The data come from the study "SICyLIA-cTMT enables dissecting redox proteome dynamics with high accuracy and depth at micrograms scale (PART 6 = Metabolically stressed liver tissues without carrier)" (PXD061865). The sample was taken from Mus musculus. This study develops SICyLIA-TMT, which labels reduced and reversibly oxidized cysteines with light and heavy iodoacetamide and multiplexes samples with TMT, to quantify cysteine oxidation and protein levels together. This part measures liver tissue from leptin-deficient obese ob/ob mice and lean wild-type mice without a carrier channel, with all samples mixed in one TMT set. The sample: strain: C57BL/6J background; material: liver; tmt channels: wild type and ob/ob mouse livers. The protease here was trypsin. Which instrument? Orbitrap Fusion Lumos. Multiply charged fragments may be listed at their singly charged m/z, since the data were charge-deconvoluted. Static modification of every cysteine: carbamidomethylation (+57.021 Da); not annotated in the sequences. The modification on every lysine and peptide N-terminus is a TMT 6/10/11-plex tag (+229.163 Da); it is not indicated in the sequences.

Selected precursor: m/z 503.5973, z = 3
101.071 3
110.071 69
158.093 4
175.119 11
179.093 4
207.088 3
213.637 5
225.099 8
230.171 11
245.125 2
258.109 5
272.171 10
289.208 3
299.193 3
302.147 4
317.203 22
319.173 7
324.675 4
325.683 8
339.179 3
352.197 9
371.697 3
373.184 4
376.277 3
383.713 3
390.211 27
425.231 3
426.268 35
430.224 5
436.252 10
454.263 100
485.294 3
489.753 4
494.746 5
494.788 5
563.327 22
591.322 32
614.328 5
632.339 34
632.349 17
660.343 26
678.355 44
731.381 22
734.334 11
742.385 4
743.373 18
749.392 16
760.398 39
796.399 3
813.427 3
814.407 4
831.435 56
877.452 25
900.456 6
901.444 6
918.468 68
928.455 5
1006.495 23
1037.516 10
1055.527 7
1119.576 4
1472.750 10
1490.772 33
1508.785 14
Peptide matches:
  SHHSAQELAGSR, 99%
Modifications: only the fixed ones
Precursor error: +0.4 ppm
Backbone bonds with an ion: 10 of 11
Organism: Mus musculus
Explained peaks: {"101.071": "immonium Q", "110.071": "immonium H", "158.093": "y1-NH3", "175.119": "y1", "207.088": "internal HS-H2O", "225.099": "internal HS", "230.171": "whole tag", "245.125": "y2-NH3", "258.109": "internal QE", "289.208": "a1", "302.147": "y3-NH3", "317.203": "b1", "319.173": "y3", "371.697": "y7-H2O++", "373.184": "y4-NH3", "390.211": "y4", "426.268": "a2", "430.224": "b6-H2O++", "436.252": "b2-H2O", "454.263": "b2", "494.746": "b7-H2O++", "563.327": "a3", "591.322": "b3", "614.328": "y6-H2O", "632.339": "y6", "660.343": "b4-H2O", "678.355": "b4", "731.381": "b5-H2O", "742.385": "y7-H2O", "743.373": "y7-NH3", "749.392": "b5", "760.398": "y7", "813.427": "y8-H2O", "814.407": "y8-NH3", "831.435": "y8", "877.452": "b6", "900.456": "y9-H2O", "901.444": "y9-NH3", "918.468": "y9", "1006.495": "b7", "1037.516": "y10-H2O", "1055.527": "y10", "1119.576": "b8", "1508.785": "p"}